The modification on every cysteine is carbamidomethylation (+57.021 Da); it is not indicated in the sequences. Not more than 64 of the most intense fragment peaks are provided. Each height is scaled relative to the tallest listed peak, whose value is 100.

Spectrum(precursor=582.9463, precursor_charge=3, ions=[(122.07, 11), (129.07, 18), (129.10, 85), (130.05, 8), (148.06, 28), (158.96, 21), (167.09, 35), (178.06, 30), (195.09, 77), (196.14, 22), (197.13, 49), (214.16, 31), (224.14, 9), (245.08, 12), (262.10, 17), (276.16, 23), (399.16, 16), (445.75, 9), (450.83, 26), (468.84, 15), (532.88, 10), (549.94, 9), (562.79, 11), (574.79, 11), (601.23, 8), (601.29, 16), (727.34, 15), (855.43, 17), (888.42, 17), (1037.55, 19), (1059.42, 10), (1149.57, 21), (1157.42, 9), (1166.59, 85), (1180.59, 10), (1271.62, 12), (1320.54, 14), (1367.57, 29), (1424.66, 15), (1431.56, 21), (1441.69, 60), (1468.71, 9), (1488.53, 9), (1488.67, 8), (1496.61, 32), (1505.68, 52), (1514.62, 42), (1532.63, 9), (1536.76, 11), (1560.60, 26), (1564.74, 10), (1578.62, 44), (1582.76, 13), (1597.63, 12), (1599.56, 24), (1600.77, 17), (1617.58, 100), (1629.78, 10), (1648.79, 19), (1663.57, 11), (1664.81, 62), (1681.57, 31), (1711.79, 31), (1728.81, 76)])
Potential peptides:
1) QISM[Oxidation]CQKKAKEHNE - secure
Monoisotopic mass: 1745.8189 Da | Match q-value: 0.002 | From protein: Peptidyl-prolyl cis-trans isomerase FKBP5 (FKBP5, Q13451) | Taxon: Homo sapiens | Peptide ends: one end was not made by the enzyme | Order not fixed by the main ion series: Q1-I2, S3-M4, C5-K7, A9-E11
What each peak is: y1-H2O 130.05, y1 148.06, a2 214.16, b2-H2O 224.14, y2-NH3 245.08, y2 262.10, y3 399.16, y6 727.34, y7 855.43, y10 1271.62, y12-CH4SO 1441.69, b12-NH3 1468.71, y12-NH3 1488.67, y12 1505.68, b13-NH3 1582.76, y13-H2O 1600.77

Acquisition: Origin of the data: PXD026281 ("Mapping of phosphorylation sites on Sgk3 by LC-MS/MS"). The specimen is from Homo sapiens. Sample conditions: strain: HEK 293T cells (expression host); material: purified recombinant Sgk3 protein; extract: GluC digest. Digestion: Glu-C. Acquisition was done on Q Exactive. Multiply charged fragments may be listed at their singly charged m/z, since the data were charge-deconvoluted.